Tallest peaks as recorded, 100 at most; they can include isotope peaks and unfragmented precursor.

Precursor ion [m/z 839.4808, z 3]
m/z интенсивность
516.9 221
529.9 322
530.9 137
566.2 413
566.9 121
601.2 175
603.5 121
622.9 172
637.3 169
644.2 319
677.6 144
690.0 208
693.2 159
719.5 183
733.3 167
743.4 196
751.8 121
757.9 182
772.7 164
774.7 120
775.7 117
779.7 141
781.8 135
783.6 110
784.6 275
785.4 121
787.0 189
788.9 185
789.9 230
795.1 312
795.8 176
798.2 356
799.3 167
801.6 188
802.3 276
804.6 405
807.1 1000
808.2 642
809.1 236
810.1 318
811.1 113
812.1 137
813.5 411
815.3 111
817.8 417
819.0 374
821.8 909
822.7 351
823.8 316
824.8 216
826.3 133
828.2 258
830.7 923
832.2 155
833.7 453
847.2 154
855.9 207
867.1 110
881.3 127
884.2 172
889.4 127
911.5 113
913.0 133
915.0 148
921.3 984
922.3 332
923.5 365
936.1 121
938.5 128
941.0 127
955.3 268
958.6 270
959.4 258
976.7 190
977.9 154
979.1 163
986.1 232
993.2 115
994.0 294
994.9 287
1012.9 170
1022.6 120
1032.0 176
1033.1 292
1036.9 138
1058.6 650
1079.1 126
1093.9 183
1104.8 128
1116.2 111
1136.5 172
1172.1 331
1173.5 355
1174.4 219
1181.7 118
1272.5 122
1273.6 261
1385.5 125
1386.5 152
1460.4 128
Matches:
  (tmt)-MAVLYPQVIVDHPFLYLIR (confident)
Mods: a TMT 6/10/11-plex tag on the N-terminus
Calculated monoisotopic mass: 2515.4228 Da
Error: -0.9 ppm
Bond coverage: 7 of 18
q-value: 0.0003
Protein match: Neuroserpin (Serpini1, O35684)
Position in protein: 363-381
Taxon: Mus musculus
Order not shown by the fragments: M1-L4, Y5-P6, Q7-I9, P13-I18
Fragment assignments: 921.3 -> y7 | 529.9 -> y8^2 | 1173.5 -> y9 | 1272.5 -> y10 | 807.1 -> y13^2 | 644.2 -> b4 | 622.9 -> b9^2 | 798.2 -> b12^2 | 1172.1 -> b18^2 | 1058.6 -> y8 or b16^2 | 833.7 -> p-18^3 | 922.3 -> y7 M+1 | 1174.4 -> y9 M+1

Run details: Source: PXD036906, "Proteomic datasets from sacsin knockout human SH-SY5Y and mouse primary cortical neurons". Organism: Mus musculus. Enzyme used for proteolysis: trypsin. Fragmentation was done with CID. MS2 resolution: low (0.5 m/z tolerance).